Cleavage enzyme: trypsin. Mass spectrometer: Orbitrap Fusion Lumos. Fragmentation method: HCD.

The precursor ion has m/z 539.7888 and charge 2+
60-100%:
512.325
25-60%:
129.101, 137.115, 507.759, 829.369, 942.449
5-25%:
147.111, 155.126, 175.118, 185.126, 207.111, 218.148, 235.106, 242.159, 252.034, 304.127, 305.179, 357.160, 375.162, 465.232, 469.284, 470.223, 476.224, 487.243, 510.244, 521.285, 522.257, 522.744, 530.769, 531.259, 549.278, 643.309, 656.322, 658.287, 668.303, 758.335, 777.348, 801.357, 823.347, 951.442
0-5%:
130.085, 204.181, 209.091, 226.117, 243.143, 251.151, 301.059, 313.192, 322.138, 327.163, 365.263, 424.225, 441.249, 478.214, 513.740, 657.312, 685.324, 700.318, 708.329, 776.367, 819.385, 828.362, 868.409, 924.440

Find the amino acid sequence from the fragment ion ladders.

Charge 2+ and m/z 539.7888 put the neutral mass of the precursor at 1077.563 Da.

Take water plus a proton (19.018) as the start and read the y series from the C-terminus:
y1 155.126: +136.108 = K(+8.01)
y2 242.159: +87.033 = S
y3 313.192: +71.033 = A
y4 441.249: +128.057 = Q
y6 643.309: +202.060 = possibly A + M, or D + S (order not shown)
y7 758.335: +115.026 = D
y8 829.369: +71.034 = A
y9 942.449: +113.080 = L/I
From the last y ion to the whole peptide (MH+): 136.12 = K(+8.01)

Sequence with mass gaps: K[Label:13C(6)15N(2)]LAD{202.060}QASK[Label:13C(6)15N(2)]. Any L could be I.

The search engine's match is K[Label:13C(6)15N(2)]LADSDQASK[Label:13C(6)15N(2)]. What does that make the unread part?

202.060 Da is SD, whose residues add up to 202.059.
Its calculated mass is 1077.564 Da, and the precursor gives 1077.563.

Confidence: 99%
Assignments: 829.369 [y8] | 137.115 [y1-H2O] | 942.449 [y9] | 758.335 [y7] | 643.309 [y6] | 155.126 [y1] | 242.159 [y2] | 441.249 [y4] | 313.192 [y3] | 924.440 [b9] | 424.225 [y4-NH3]